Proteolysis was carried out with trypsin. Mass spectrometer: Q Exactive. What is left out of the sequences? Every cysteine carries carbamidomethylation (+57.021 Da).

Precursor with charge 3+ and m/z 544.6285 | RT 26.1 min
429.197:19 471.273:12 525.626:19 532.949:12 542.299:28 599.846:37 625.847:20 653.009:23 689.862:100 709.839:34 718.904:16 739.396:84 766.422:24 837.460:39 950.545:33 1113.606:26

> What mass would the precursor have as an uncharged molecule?
Multiplying (m/z − 1.00728) by 3 gives a neutral mass of 1630.864 Da.

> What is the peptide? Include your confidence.
GPVGAHYLASKYNVR
Confidence: very strong

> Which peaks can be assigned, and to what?
y12 2+ at 689.862; y13 2+ at 739.396; y6 at 766.422; y7 at 837.460; y8 at 950.545; y9 at 1113.606

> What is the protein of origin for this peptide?
Glucose-6-phosphate 1-dehydrogenase 1, chloroplastic (G6PD1, Q43727), residues 555 to 569 (not unique: other genes encoding it, 5).